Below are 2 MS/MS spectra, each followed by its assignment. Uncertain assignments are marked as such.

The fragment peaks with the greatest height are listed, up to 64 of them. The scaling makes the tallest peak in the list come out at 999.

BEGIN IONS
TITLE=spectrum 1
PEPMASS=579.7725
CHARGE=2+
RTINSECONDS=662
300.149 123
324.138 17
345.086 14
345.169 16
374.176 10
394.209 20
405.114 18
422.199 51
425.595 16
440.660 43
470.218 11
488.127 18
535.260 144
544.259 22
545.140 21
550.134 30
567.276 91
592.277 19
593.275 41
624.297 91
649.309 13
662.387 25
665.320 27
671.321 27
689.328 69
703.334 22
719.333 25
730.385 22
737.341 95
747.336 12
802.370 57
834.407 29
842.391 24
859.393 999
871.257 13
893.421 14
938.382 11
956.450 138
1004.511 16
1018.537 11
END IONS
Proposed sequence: none found
Precursor neutral mass: 1157.530 Da

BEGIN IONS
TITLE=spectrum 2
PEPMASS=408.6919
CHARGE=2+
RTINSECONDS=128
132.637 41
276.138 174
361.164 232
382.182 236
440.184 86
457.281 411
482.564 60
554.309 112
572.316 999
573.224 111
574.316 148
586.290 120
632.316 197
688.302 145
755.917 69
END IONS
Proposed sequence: DEDGRPK (99%)
Calculated mass: 815.3773 Da
Mass error: -9.9 ppm
Precursor neutral mass: 815.369 Da
Residues the ladder does not order: D1-E2, G4-R5, P6-K7
Fragment matches: 457.28 y4; 572.32 y5; 573.22 b5; 554.31 y5-H2O

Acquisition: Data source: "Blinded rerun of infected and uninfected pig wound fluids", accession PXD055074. Organism: Sus scrofa domesticus. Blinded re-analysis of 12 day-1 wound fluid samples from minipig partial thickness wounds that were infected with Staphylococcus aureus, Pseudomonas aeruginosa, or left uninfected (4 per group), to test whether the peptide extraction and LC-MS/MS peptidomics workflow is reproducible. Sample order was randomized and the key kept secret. Wound fluid from dressings; 500 µg protein in 6 M urea/RapiGest, 30 kDa filtrate kept as peptidome, C18 spin column cleanup; Evosep One, 15 cm C18, 30 samples/day, timsTOF HT DDA-PASEF. Proteins were proteolysed with trypsin. The instrument in this experiment was timsTOF HT.